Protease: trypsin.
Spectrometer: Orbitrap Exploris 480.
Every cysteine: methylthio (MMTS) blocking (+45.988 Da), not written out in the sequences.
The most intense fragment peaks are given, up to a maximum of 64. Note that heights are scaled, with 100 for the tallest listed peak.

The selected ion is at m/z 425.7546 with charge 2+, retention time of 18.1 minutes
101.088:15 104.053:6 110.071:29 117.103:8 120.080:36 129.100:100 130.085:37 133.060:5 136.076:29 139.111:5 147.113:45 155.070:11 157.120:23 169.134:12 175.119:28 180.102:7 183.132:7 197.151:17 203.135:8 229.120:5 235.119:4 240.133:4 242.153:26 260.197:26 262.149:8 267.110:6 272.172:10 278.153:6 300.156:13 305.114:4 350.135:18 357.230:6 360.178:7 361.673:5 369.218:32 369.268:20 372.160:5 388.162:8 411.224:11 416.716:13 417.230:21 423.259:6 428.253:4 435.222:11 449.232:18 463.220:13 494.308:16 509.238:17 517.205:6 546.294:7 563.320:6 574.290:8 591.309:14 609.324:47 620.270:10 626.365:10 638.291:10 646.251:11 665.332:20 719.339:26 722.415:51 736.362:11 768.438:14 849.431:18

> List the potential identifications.
1. KLDAYLK: 98%

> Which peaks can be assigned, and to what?
147.11 is y1 +K; 260.20 is y2 +L; 423.26 is y3 +Y; 609.32 is y5 +DA; 722.42 is y6 +L; 428.25 is b4; 591.31 is b5 +Y; 129.10 is y1-H2O; 130.09 is y1-NH3; 411.22 is b4-NH3; 574.29 is b5-NH3; 563.32 is a5; 300.16 is internal LDA; 350.14 is internal DAY; 463.22 is internal LDAY; 136.08 is imm(Y)